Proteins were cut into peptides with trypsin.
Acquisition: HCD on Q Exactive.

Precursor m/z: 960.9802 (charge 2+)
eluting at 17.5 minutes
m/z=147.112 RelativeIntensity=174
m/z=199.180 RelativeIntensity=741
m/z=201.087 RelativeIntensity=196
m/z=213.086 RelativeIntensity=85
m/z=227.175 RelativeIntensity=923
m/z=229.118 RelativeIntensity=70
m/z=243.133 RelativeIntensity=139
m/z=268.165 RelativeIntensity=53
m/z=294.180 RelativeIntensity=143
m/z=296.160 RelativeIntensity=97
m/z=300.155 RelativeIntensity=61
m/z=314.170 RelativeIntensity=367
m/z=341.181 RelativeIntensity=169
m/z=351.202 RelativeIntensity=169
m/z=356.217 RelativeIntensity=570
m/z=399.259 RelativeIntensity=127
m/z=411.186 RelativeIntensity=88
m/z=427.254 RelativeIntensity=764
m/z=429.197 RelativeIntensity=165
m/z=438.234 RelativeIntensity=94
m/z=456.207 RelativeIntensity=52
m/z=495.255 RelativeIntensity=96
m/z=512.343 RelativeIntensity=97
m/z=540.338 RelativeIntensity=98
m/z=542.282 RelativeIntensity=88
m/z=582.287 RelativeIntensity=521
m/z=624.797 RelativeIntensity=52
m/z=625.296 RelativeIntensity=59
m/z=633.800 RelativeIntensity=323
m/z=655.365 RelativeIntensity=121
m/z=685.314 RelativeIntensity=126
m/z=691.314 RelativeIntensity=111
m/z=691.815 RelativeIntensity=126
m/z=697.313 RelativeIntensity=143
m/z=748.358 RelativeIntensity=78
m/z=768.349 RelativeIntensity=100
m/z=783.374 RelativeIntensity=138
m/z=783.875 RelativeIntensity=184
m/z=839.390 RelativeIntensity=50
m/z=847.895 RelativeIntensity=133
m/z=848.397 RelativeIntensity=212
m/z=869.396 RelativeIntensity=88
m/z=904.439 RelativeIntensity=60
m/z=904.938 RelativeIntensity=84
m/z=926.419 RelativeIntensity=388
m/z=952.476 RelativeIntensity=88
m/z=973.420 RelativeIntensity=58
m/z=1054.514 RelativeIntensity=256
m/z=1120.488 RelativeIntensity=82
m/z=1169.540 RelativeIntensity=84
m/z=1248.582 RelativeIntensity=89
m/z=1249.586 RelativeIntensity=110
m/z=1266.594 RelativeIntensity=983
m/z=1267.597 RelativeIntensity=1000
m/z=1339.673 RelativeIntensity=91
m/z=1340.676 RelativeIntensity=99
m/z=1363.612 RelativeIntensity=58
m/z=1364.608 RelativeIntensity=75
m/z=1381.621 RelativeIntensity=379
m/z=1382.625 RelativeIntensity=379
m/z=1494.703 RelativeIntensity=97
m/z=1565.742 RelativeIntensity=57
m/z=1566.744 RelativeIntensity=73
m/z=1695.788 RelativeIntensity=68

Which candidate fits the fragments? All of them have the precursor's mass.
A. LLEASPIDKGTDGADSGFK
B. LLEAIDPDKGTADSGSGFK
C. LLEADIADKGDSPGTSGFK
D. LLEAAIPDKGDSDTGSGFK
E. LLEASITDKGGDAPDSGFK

B, sequence LLEAIDPDKGTADSGSGFK. Matched b and y ions stand at 12 for A, 27 for B, 16 for C, 13 for D and 12 for E.

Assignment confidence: 99%
Fragment assignments:
- 1267.60: y(13) isotope
- 1266.59: y(13)
- 227.18: b(2)
- 427.25: b(4)
- 199.18: a(2)
- 356.22: b(3)
- 582.29: y(6)
- 926.42: y(10)
- 1381.62: y(14)
- 1382.63: y(14) isotope
- 314.17: int(LEA)
- 633.80: y(13)++
- 1054.51: y(11)
- 848.40: y(17)++ isotope
- 201.09: int(EA)
- 783.88: y(16)++ isotope
- 147.11: y(1)
- 341.18: int(PDK)
- 351.20: y(3)
- 429.20: int(EAID)
- 294.18: y(2)
- 697.31: y(7)
- 243.13: int(LE)
- 783.37: y(16)++
- 847.90: y(17)++
- 399.26: a(4)
- 691.82: y(14)++ isotope
- 655.37: b(6)
- 691.31: y(14)++
- 1249.59: y(13)-H2O isotope
- 768.35: y(8)
- 1340.68: b(13) isotope
- 540.34: b(5)
- 512.34: a(5)
- 296.16: int(LEA-H2O)
- 1494.70: y(15)
- 495.26: y(5)
- 438.23: y(4)
- 1339.67: b(13)
- 1248.58: y(13)-H2O
- 869.40: y(9)
- 213.09: int(DP)
- 1169.54: y(12)
- 904.94: y(18)++ isotope
- 1364.61: y(14)-H2O isotope
- 1566.74: y(16) isotope
- 229.12: int(ID)
- 300.16: int(AID)
- 904.44: y(18)++
- 625.30: y(13)-H2O++ isotope
- 1363.61: y(14)-H2O
- 1565.74: y(16)
- 624.80: y(13)-H2O++
- 456.21: int(DPDK)